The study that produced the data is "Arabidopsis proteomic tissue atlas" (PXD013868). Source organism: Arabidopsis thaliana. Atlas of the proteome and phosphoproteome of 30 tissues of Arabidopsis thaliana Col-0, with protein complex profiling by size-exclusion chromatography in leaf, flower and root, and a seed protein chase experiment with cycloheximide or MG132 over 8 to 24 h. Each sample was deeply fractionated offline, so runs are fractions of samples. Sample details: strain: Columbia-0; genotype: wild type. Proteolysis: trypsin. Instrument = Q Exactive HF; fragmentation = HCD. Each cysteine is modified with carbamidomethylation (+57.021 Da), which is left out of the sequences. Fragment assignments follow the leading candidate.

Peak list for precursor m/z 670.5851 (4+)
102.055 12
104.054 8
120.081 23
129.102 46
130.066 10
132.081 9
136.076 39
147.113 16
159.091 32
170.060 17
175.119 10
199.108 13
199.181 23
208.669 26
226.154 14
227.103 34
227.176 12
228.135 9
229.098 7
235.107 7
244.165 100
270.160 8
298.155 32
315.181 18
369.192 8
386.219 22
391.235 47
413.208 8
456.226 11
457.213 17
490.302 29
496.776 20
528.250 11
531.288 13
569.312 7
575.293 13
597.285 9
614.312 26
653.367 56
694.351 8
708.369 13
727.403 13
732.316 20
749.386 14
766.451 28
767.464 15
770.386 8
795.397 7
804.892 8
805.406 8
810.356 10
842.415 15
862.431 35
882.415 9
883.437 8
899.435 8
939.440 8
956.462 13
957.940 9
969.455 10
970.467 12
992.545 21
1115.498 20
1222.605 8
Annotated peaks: 147.113 is y_1 +K, 244.165 is y_2 +P, 391.235 is y_3 +F, 490.302 is y_4 +V, 653.367 is y_5 +Y, 766.451 is y_6 +L, 992.545 is y_8 +PE, 496.776 is y_8²⁺, 1222.605 is y_10 +DD, 749.386 is y_12²⁺ +FK, 862.431 is y_14²⁺ +PE, 575.293 is y_14³⁺, 315.181 is b_2 +WK, 386.219 is b_3 +A, 614.312 is b_5 +PM, 727.403 is b_6 +I, 842.415 is b_7 +D, 956.462 is b_8 +N, 129.102 is y_1-H2O, 226.154 is y_2-H2O, 298.155 is b_2-NH3, 369.192 is b_3-NH3, 597.285 is b_5-NH3, 939.440 is b_8-NH3, 199.108 is PE-CO internal, 227.103 is PE internal, 229.098 is PM internal, 457.213 is PMID internal, 732.316 is PEFKDD internal, 102.055 is imm E, 104.054 is imm M, 120.081 is imm F, 136.076 is imm Y, 159.091 is imm W
Candidate: WKAPMIDNPEFKDDPELYVFPK
ID confidence: 99%
Formula: C127H183N27O35S
Calculated monoisotopic mass: 2678.3091 Da
Mass error: +0.8 ppm
Bonds covered: 15 of 21
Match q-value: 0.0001
Measured neutral mass: 2678.311 Da
Order taken from the database: W1-K2, P4-M5, P9-E10, F11-K12, P15-E16